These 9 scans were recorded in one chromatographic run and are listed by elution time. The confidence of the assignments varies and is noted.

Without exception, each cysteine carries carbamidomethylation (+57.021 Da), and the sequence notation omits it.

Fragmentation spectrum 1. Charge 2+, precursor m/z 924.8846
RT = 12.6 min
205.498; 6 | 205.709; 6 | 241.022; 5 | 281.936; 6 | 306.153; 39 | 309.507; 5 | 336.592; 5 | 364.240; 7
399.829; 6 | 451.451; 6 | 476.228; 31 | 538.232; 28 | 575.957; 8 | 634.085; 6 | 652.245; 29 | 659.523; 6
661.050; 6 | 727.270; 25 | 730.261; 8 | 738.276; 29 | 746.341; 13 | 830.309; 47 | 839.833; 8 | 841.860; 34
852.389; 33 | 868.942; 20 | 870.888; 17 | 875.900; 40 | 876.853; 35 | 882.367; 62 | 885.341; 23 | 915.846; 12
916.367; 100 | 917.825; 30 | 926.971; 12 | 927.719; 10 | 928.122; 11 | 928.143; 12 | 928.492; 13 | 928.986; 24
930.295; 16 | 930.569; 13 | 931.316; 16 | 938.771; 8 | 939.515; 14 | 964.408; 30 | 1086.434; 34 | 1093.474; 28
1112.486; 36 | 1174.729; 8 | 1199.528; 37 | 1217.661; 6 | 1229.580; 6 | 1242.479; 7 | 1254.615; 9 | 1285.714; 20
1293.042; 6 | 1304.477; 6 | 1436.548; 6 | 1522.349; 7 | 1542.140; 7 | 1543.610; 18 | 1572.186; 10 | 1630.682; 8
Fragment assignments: none
Leading candidate: unidentified

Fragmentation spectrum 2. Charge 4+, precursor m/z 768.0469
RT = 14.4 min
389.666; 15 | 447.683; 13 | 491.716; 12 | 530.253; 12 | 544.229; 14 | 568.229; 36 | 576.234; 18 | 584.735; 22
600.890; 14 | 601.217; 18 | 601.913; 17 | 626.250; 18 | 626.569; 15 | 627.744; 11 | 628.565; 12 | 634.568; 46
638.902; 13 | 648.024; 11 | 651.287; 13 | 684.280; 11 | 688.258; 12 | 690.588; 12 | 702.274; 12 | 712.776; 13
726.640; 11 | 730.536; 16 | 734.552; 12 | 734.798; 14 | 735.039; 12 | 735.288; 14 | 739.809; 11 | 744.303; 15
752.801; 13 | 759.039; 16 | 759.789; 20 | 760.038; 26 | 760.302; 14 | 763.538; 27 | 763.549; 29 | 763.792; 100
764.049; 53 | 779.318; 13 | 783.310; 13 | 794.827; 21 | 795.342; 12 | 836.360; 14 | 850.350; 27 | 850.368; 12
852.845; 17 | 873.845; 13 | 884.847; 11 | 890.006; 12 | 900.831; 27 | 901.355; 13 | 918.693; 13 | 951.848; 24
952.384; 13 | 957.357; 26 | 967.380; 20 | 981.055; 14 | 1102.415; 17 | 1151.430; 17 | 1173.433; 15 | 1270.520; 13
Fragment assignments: none
Leading candidate: unidentified

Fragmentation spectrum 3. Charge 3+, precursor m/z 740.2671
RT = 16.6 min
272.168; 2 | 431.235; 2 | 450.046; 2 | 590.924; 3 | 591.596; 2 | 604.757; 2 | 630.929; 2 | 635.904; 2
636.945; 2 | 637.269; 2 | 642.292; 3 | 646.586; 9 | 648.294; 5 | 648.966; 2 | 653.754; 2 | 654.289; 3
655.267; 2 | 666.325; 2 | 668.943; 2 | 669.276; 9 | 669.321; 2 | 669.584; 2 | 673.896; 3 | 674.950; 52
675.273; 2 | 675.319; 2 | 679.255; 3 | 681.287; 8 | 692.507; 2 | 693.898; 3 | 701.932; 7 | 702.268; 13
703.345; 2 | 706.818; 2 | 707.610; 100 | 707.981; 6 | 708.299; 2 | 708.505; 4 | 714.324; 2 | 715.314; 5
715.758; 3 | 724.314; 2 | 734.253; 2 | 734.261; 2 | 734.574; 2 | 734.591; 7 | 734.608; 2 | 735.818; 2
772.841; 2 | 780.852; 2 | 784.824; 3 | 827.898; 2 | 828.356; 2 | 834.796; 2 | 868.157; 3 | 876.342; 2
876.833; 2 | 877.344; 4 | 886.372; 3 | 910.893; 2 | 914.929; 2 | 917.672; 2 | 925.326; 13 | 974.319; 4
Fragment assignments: 272.168 -> y2, 724.314 -> y5, 637.269 -> y9(2+), 715.314 -> y10(2+), 772.841 -> y11(2+), 590.924 -> y13(3+), 646.586 -> y14(3+), 974.319 -> b14(2+), 666.325 -> y10-H3PO4(2+), 828.356 -> y12-H2O(2+), 925.326 -> b14-H3PO4(2+), 707.610 -> precursor-H3PO4(3+), 734.261 -> precursor-H2O(3+), 734.591 -> precursor-NH3(3+)
Leading candidate: NS[Phospho]S[Phospho]PEDRYEEQERS[Phospho]PR
Confidence: uncertain

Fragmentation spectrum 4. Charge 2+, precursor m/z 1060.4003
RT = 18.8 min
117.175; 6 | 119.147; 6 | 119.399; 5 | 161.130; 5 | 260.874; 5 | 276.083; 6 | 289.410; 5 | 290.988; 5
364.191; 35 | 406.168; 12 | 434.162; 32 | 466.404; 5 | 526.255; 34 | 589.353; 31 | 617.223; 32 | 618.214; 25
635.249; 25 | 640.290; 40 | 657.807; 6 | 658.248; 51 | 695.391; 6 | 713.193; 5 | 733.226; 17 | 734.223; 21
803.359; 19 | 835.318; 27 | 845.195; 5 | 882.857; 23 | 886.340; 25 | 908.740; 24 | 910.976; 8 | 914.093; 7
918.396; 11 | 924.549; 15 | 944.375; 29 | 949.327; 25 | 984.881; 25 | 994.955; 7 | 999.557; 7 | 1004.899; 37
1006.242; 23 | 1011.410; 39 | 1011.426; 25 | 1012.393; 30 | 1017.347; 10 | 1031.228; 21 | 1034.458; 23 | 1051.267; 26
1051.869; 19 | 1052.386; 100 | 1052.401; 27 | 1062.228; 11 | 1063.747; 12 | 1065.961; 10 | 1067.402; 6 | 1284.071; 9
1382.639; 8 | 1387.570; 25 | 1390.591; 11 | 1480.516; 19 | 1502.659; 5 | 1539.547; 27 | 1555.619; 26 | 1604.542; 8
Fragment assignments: 526.255 -> y4, 640.290 -> y5, 803.359 -> y6, 918.396 -> y7, 1387.570 -> y14, 733.226 -> b6, 1480.516 -> b15, 434.162 -> b4-H2O, 635.249 -> b6-H3PO4, 1011.410 -> precursor-H3PO4(2+), 1051.869 -> precursor-NH3(2+)
Leading candidate: SNSYNS[Phospho]PGGGGGSDYNYESK
Confidence: uncertain
Other candidates: S[Phospho]NSYNSPGGGGGSDYNYESK (outside chance); SNS[Phospho]YNSPGGGGGSDYNYESK (outside chance)
These differ only in where the modification sits.
Protein match: Interleukin enhancer-binding factor 3 (ILF3, Q12906)

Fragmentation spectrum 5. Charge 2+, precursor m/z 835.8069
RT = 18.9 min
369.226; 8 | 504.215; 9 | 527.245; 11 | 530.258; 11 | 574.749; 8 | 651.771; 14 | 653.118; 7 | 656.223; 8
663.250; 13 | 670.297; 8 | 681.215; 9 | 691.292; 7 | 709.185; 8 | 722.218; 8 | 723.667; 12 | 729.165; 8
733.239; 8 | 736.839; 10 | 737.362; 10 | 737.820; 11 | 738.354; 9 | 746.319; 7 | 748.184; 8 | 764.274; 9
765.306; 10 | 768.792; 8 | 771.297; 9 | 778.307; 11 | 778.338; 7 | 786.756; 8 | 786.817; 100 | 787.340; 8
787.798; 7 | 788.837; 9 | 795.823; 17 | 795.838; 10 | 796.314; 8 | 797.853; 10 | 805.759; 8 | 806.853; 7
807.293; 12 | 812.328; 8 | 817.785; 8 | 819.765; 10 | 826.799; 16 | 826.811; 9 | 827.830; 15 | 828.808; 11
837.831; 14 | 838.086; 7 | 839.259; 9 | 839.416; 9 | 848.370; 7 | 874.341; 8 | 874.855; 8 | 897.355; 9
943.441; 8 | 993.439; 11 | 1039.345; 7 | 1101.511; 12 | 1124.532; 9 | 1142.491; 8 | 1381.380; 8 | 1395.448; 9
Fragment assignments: 746.319 -> y5, 1039.345 -> b8, 1395.448 -> b10, 786.817 -> precursor-H3PO4(2+), 826.799 -> precursor-H2O(2+)
Leading candidate: Y[Phospho]ERGS[Phospho]ATNY[Phospho]ITR
Confidence: outside chance
Other candidates: Y[Phospho]ERGSAT[Phospho]NY[Phospho]ITR (outside chance); YERGS[Phospho]AT[Phospho]NY[Phospho]ITR (outside chance)
These differ only in where the modification sits.

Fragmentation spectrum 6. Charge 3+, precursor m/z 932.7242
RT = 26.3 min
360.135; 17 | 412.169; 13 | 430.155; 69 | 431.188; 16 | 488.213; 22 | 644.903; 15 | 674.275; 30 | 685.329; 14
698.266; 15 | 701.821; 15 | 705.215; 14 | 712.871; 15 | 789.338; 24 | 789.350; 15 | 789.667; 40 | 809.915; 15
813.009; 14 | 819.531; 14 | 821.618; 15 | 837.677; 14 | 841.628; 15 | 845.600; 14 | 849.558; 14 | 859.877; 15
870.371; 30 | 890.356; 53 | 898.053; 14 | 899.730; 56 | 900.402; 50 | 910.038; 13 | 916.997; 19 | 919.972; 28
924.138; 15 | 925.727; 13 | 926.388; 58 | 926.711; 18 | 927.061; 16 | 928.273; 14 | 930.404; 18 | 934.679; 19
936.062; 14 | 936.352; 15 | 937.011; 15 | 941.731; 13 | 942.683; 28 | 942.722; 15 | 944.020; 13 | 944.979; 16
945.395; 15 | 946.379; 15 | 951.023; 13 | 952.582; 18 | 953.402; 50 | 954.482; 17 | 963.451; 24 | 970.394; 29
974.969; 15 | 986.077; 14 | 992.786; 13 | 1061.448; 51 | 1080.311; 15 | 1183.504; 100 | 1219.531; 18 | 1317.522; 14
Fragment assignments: none
Leading candidate: none found

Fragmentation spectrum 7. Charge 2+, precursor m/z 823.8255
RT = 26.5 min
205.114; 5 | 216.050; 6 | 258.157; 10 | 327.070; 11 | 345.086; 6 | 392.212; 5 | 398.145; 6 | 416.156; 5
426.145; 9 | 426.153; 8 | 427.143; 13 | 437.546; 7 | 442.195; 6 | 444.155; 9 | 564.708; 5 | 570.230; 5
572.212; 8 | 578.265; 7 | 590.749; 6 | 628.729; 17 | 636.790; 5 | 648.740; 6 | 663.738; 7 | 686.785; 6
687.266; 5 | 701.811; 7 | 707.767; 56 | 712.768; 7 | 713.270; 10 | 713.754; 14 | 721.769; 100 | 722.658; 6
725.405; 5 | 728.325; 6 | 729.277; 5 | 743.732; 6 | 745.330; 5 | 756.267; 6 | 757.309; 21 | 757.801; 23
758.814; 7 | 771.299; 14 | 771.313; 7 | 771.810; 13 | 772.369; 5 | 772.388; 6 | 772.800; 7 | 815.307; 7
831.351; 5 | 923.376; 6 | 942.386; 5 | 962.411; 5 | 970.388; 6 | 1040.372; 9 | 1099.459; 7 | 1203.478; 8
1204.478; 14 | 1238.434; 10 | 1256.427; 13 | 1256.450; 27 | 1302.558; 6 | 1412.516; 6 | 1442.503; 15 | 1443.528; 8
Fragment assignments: 205.114 -> y2, 831.351 -> y7, 1203.478 -> y10, 1302.558 -> y11, 345.086 -> b2, 444.155 -> b3, 572.212 -> b4, 1040.372 -> b8, 1256.450 -> b10, 628.729 -> b10(2+), 1442.503 -> b11, 721.769 -> b11(2+), 771.299 -> b12(2+), 942.386 -> y8-H2O, 327.070 -> b2-H2O, 426.145 -> b3-H2O, 1238.434 -> b10-H2O, 712.768 -> b11-H2O(2+), 416.156 -> a3, 815.307 -> precursor-NH3(2+), 713.270 -> b11-H2O(2+)+i
Leading candidate: Y[Phospho]TVQDESHSEWVS
Confidence: secure
Chemical formula: C68H96N17O29P | Cleavages seen: 8 of 12 | Protein match: Small ribosomal subunit protein RACK1 (RACK1, P63244) | Cleavage: one end was not made by the enzyme

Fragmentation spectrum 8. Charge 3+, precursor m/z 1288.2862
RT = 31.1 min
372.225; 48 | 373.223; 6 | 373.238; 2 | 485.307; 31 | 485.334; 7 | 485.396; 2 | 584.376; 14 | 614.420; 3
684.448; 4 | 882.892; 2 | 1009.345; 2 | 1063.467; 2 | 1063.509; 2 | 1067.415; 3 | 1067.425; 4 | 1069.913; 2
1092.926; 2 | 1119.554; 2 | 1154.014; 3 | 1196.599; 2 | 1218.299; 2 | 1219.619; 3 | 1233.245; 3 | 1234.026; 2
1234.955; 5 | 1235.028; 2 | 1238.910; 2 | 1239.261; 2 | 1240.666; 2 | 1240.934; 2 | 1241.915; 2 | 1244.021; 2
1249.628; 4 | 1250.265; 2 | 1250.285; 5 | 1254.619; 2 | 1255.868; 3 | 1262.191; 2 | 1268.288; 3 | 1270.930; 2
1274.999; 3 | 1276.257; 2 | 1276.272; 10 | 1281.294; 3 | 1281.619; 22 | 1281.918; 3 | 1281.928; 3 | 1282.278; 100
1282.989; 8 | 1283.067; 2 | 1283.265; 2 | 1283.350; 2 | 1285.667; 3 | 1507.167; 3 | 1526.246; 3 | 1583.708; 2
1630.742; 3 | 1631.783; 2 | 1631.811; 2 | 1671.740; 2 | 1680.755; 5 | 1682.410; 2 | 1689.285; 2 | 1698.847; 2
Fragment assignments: none
Leading candidate: unassigned

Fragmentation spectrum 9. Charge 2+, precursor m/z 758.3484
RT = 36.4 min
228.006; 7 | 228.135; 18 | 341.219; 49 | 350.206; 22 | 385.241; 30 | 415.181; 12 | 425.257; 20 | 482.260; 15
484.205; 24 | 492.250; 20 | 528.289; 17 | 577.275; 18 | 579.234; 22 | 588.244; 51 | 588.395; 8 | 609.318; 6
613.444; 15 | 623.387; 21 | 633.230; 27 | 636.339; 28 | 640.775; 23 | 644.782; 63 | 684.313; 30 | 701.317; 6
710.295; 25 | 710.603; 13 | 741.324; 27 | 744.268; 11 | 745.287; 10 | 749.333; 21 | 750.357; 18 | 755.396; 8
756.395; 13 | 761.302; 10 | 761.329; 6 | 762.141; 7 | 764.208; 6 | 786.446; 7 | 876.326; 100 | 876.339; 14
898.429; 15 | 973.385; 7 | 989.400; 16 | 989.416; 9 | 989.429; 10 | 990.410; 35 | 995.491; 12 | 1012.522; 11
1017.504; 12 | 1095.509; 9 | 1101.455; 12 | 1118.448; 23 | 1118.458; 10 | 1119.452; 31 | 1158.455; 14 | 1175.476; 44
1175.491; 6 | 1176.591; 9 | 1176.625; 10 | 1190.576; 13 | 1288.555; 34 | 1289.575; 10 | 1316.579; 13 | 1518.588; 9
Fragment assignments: 633.230 -> y4, 761.302 -> y5, 876.326 -> y6, 989.416 -> y7, 1118.448 -> y8, 1175.476 -> y9, 588.244 -> y9(2+), 1288.555 -> y10, 644.782 -> y10(2+), 701.317 -> y11(2+), 228.135 -> b2, 341.219 -> b3, 755.396 -> b7, 744.268 -> y5-NH3, 1158.455 -> y9-NH3, 579.234 -> y9-H2O(2+), 749.333 -> precursor-H2O(2+), 415.181 -> internal-GEID, 1119.452 -> y8+i
Leading candidate: NLLGEIDQQY[Phospho]SR
Confidence: probable
Other candidates: NLLGEIDQQYS[Phospho]R (outside chance)
These differ only in where the modification sits.
Chemical formula: C61H99N18O25P | Cleavages seen: 8 of 11 | Protein match: Signal transducer and activator of transcription 3 (STAT3, P40763) | Cleavage: one end was not made by the enzyme

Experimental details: Sample source (organism): Homo sapiens. The sample: strain: HEK293T; material: cell lysate; extract: TiO2 phosphopeptide enrichment. The protease here was trypsin.